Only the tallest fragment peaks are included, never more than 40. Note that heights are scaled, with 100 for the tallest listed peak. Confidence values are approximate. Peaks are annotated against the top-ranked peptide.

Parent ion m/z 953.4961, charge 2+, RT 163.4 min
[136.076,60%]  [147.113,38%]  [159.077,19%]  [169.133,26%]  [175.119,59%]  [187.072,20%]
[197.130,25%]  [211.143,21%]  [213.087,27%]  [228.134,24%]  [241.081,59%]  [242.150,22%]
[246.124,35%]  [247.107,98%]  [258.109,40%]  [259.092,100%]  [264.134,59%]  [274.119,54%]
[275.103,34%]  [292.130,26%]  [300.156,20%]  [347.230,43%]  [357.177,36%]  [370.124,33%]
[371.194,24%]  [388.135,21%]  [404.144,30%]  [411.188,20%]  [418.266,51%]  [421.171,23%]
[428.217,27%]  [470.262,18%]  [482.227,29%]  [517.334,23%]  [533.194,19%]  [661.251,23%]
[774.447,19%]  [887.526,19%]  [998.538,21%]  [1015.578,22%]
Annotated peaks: 259.09 internal EE, 136.08 imm(Y), 241.08 internal EE-18, 264.13 a2, 274.12 b2-18, 418.27 y4, 347.23 y3, 258.11 internal DAA, 147.11 y1, 357.18 internal QLD, 275.10 b2-17, 370.12 internal EEE-18, 404.14 b3-17, 428.22 internal QLDA, 292.13 b2, 371.19 internal LDAA, 228.13 internal VQ, 661.25 b5-18, 517.33 y5, 421.17 b3, 1015.58 y10, 242.15 internal QL, 998.54 y10-17, 388.14 internal EEE, 187.07 internal DA, 300.16 internal LDA, 887.53 y9, 533.19 b4-17, 159.08 internal AS, 774.45 y8, 470.26 internal ELVQ
Possible sequences:
1. QYEEELVQLDAAVASLK (firm)
Modifications: none
Elemental formula: C84H136N20O30
Calculated monoisotopic mass: 1904.9731 Da
Error: +2.4 ppm
Intensity explained: 75%
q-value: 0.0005
Observed mass: 1904.978 Da

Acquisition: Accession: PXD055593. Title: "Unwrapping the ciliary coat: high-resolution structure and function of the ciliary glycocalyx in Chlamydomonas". Sample origin: Chlamydomonas reinhardtii. Conditions of this sample: strain: M32; genotype: wild type; material: isolated cilia. The digestion used trypsin. Peptides were fragmented with HCD and the spectra were recorded on Q Exactive HF.